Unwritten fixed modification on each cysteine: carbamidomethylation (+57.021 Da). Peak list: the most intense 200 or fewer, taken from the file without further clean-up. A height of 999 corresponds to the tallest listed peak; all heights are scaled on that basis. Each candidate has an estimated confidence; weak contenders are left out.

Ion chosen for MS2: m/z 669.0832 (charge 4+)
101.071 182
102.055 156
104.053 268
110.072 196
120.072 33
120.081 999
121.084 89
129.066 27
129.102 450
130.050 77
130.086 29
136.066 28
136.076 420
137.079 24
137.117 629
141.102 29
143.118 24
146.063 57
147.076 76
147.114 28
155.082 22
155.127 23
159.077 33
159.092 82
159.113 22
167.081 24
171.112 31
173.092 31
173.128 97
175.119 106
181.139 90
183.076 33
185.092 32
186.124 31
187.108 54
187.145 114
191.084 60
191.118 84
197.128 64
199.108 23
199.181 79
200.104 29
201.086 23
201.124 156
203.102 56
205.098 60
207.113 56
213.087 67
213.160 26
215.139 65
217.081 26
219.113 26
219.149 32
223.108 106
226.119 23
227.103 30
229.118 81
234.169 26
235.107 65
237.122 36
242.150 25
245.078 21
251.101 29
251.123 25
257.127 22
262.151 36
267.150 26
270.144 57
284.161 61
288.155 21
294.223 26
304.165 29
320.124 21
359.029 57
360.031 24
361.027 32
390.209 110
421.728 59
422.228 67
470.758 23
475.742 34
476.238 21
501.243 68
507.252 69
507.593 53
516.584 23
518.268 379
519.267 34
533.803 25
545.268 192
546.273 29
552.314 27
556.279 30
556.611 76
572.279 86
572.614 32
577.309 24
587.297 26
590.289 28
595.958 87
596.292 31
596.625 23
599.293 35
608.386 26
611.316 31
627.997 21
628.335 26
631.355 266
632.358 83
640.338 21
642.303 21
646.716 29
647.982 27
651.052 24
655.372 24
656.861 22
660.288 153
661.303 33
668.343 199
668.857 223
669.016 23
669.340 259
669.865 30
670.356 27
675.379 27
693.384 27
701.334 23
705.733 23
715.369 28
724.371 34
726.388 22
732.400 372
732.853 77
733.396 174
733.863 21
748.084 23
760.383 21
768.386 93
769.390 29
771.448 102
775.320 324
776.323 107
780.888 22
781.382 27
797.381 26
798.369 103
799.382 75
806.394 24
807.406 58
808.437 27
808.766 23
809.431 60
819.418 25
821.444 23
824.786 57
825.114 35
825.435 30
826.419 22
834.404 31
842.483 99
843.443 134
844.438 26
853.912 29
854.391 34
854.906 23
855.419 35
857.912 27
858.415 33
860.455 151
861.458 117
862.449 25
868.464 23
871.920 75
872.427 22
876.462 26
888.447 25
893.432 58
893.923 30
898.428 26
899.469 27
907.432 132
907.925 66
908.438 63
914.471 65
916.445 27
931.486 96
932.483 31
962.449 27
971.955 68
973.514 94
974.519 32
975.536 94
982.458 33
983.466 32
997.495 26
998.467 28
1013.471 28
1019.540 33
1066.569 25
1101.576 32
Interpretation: RSVSDN(deam)DIRKYEMFAQTLQQSR
Confidence in the match: 0.99
Runners-up: -
Modified residues: deamidation on N6
Elemental formula: C112H181N35O39S
Theoretical neutral mass: 2672.2977 Da
Precursor mass error: +2.3 ppm
Share of listed intensity explained: 47%
Bonds covered: 13 of 21
Protein: Transitional endoplasmic reticulum ATPase (VCP, P55072)
Organism: Homo sapiens
Precursor neutral mass: 2672.304 Da
Residues the ladder does not order: R1-D5, I8-E12
Peaks accounted for: 120.081 (F immonium), 136.076 (Y immonium), 518.268 (y4), 732.400 (y6), 775.320 (b7), 104.053 (M immonium), 631.355 (y5), 545.268 (b5), 101.071 (Q immonium), 201.124 (int. DI-CO), 102.055 (E immonium), 660.288 (b6), 860.455 (y7), 843.443 (y7-NH3), 907.432 (b15++), 861.458 (y7 isotope), 187.145 (int. TL-CO), 390.209 (y3), 776.323 (b7 isotope), 175.119 (y1), 798.369 (b13++), 931.486 (y8), 121.084 (F immonium isotope), 191.118 (int. FA-CO), 632.358 (y5 isotope), 229.118 (int. DI), 732.853 (b12++), 871.920 (b14++), 501.243 (y4-NH3), 422.228 (y7-NH3++), 914.471 (y8-NH3), 215.139 (int. TL), 197.128 (int. TL-H2O), 421.728 (y7-H2O++), 207.113 (b4-NH3++), 187.108 (int. SV), 262.151 (y2), 661.303 (y11-NH3++), 932.483 (y8 isotope), 546.273 (b5 isotope), 200.104 (int. AQ), 715.369 (y6-NH3), 1013.471 (b17-NH3++), 962.449 (b16-H2O++), 647.982 (b16+++), 898.428 (b15-H2O++), 219.113 (int. FA), 251.123 (y4-NH3++), 242.150 (int. LQ), 806.394 (y13-H2O++), 577.309 (int. RKYE), 137.079 (Y immonium isotope), 872.427 (b14++ isotope), 159.113 (int. SV-CO)

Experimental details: The biological source of the sample is Homo sapiens. Sample conditions: strain: MCF-7; material: cell lysate; method: SILAC, Q Exactive; silac pair: MCF-7 vs MCF-7 control. Digestion enzyme: trypsin. MS/MS fragmentation: HCD.